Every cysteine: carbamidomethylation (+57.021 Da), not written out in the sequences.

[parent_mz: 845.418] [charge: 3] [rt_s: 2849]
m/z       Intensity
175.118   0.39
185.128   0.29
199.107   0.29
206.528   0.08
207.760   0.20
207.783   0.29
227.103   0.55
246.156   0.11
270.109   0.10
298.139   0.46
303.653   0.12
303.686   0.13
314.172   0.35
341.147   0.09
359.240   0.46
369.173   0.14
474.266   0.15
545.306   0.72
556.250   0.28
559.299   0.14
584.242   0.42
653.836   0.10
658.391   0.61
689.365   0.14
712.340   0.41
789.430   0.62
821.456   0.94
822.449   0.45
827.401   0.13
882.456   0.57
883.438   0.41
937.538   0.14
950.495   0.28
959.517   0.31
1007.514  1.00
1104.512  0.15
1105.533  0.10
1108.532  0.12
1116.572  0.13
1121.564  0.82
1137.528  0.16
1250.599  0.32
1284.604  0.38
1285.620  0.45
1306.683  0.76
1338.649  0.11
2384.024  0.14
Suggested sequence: GLKPGDAGWPEAAYNGEYIADIAR
Conf.: 99%
Mods: none
Matched intensity: 60%
Bond coverage: 13 of 23
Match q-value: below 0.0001
Measured neutral mass: 2533.232 Da
Annotated peaks:
| m/z | ion |
|---|---|
| 175.118 | y1 |
| 185.128 | int IA |
| 199.107 | int PE-CO |
| 227.103 | int PE |
| 246.156 | y2 |
| 270.109 | int PGD |
| 298.139 | int PEA |
| 341.147 | int PGDA |
| 359.240 | y3 |
| 474.266 | y4 |
| 545.306 | y5 |
| 584.242 | int PGDAGW |
| 658.391 | y6 |
| 821.456 | y7 |
| 882.456 | b9 |
| 950.495 | y8 |
| 1007.514 | y9 |
| 1104.512 | y10-NH3 |
| 1108.532 | b11 |
| 1121.564 | y10 |
| 1250.599 | b13 |
| 1284.604 | y11 |
| 1338.649 | y12-NH3 |

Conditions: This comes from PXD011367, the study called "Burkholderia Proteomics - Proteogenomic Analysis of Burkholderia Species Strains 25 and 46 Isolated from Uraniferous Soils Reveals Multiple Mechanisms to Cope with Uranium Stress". Organism(s): Burkholderia sp. H5.7(2011). Proteins were proteolysed with trypsin. Instrument: Q Exactive.